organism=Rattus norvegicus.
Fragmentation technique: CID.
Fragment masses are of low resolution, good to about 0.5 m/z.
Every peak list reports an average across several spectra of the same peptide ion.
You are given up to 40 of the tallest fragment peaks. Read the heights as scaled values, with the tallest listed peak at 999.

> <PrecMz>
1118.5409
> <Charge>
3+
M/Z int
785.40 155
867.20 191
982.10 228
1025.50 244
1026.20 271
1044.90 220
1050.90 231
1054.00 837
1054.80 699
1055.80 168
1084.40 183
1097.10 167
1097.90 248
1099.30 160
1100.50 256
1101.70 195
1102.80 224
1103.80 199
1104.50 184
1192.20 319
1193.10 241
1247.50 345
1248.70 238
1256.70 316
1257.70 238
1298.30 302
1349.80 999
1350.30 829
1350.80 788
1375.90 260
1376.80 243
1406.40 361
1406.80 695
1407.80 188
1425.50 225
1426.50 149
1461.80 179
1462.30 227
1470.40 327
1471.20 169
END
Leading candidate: FGPIQIWELYGSTEGNVGLMNYVGHC[Carbamidomethyl]GAVGK
Posterior probability: 90%
Modifications: carbamidomethylation on C26
Calculated monoisotopic mass: 3352.6009 Da
Share of listed intensity explained: 40%
Cleavages seen: 13 of 30
Taxon: Rattus norvegicus
Order not fixed by the main ion series: F1-I4, T13-E14, G15-M20, N21-V23, G24-C26, G27-K31
Assigned peaks: y8 (785.40) | y17^2+ (867.20) | y19^2+ (982.10) | y20^2+ (1025.50) | y21^2+ (1054.00) | b9 (1084.40) | b20^2+ (1097.10) | y23^2+ (1192.20) | b10 (1247.50) | b10 13C (1248.70) | y24^2+ (1256.70) | y25^2+ (1349.80) | y26^2+ (1406.40) | b26^2+ (1462.30) | y27^2+ (1470.40)